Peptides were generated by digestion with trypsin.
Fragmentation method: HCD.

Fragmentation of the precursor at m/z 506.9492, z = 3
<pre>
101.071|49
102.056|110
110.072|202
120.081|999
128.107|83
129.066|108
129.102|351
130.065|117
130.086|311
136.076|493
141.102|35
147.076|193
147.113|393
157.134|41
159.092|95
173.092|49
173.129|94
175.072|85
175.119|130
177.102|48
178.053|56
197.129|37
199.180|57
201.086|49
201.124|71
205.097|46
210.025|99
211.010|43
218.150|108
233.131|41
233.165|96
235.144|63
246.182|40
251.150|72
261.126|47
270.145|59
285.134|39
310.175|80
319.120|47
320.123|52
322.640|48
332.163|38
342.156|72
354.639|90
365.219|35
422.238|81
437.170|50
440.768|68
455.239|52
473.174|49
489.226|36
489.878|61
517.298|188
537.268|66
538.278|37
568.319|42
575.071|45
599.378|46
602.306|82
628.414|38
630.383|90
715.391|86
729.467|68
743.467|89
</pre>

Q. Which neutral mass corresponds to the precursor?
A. 1517.826 Da, which is the difference m/z − 1.00728 multiplied by 3.

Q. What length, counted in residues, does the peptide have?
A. A total of 14 residues.

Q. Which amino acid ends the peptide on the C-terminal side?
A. Residue: lysine (K).

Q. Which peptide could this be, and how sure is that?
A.
1. SSLFGFHLLPSSVK 0.99

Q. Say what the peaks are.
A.
mz,ion
147.113,y1
246.182,y2
517.298,y5
630.383,y6
743.467,y7
440.768,y8^2
175.072,b2
129.102,y1-H2O
130.086,y1-NH3
270.145,b3-H2O
147.076,a2
173.129,internal SL-CO
177.102,internal FG-CO
201.124,internal SL
205.097,internal FG
251.150,internal HL
285.134,internal FH
342.156,internal GFH
455.239,internal GFHL
489.226,internal FGFH
110.072,immonium H
120.081,immonium F

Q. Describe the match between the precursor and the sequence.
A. m/z (calc) = 506.9487; error = +1.0 ppm.

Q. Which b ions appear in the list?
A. b2.

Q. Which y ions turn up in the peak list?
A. y1, y2, y5, y6, y7 and y8.

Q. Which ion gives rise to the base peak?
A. m/z 120.081 is immonium F: the immonium ion of phenylalanine.